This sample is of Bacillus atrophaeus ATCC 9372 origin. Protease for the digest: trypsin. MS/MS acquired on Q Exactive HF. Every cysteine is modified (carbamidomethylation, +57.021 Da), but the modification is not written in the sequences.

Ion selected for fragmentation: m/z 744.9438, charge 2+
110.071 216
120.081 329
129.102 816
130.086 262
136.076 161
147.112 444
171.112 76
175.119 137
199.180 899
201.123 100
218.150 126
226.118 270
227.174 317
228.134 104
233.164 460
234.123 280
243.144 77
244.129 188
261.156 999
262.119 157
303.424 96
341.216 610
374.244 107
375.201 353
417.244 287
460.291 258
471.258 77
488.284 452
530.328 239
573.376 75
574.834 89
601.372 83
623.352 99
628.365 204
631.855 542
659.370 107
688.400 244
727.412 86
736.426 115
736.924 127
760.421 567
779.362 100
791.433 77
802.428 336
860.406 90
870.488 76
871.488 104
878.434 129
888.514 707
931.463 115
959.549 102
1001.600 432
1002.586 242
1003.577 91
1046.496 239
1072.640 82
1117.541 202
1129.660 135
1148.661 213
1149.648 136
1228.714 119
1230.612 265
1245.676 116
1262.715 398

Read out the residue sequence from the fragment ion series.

With m/z 744.9438 and charge 2+, the precursor has a neutral mass of 1487.873 Da.

The y ions, taken from the C-terminus, build up from water plus a proton (19.018):
y1 147.112: +128.094 = K
y2 261.156: +114.044 = N
y? 417.244: +156.088 = tentatively R, or G + V, order unknown
y? 530.328: +113.084 = L/I
y? 659.370: +129.042 = E
y? 760.421: +101.051 = T
y? 888.514: +128.093 = K
y? 1001.600: +113.086 = L/I
y? 1148.661: +147.061 = F
y? 1262.715: +114.054 = N
From: last y ion; to: whole peptide (MH+); difference: 226.17 = maybe L/I + L/I

b ions: N-terminus first, starting mass one proton (1.007):
b2 227.174: +226.167 = maybe L/I + L/I
b3 341.216: +114.042 = N
b4 488.284: +147.068 = F
b5 601.372: +113.088 = L/I
b? 959.549: +358.177 = a gap of unknown composition
b? 1072.640: +113.091 = L/I
b? 1129.660: +57.020 = G
b? 1228.714: +99.054 = V
MH+ - H2O - last b ion: 242.16 = tentatively K + N, order unknown

Result: (226.167 Da)NFLKTELGVNK, incomplete where a mass is shown. I and L are not distinguished.

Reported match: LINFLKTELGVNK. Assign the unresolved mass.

The gap of 226.167 is LI, calculated 226.168.
Its calculated mass is 1487.871 Da, and the precursor gives 1487.873.

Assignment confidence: firm, 99%
Peak assignments:
- y1, 147.112
- y2, 261.156
- y4, 417.244
- y5, 530.328
- y6, 659.370
- y7, 760.421
- y8, 888.514
- y9, 1001.600
- y10, 1148.661
- y10^2, 574.834
- y11, 1262.715
- y11^2, 631.855
- y12^2, 688.400
- b2, 227.174
- b3, 341.216
- b4, 488.284
- b5, 601.372
- b8, 959.549
- b9, 1072.640
- b10, 1129.660
- b11, 1228.714
- y1-H2O, 129.102
- y1-NH3, 130.086
- y2-H2O, 243.144
- y2-NH3, 244.129
- y8-H2O, 870.488
- y8-NH3, 871.488
- y11-NH3, 1245.676
- y11-NH3^2, 623.352
- b4-NH3, 471.258
- a2, 199.180
- a4, 460.291
- a5, 573.376
- p-NH3^2, 736.426
- internal LG, 171.112
- internal IN, 228.134
- internal NF-CO, 234.123
- internal NF, 262.119
- internal INF, 375.201
- Imm-F, 120.081
- p-NH3^2 M+1, 736.924